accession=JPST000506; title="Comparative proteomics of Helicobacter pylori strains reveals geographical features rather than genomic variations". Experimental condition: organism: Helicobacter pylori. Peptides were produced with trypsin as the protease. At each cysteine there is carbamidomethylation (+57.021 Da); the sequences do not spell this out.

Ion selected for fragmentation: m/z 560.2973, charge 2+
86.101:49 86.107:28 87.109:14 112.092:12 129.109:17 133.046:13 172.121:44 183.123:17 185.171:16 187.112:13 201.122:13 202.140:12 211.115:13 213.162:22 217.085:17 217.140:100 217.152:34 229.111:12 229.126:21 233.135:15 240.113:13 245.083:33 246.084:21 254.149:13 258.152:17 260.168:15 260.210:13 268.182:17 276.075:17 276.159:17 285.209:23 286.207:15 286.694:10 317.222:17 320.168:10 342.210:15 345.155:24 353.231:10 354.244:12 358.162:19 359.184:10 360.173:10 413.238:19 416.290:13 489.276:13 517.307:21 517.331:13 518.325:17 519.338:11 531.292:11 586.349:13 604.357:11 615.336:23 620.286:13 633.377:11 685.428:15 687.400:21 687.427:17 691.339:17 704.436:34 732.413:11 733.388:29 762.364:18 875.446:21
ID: MILACDVGLK [99%]
Elemental formula: C48H86N12O14S2 | Backbone bonds with an ion: 6 of 9 | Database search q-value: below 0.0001 | Observed mass: 1118.580 Da
Peak labels:
  217.140 a2
  317.222 y3
  416.290 y4
  531.292 y5
  691.339 y6
  762.364 y7
  875.446 y8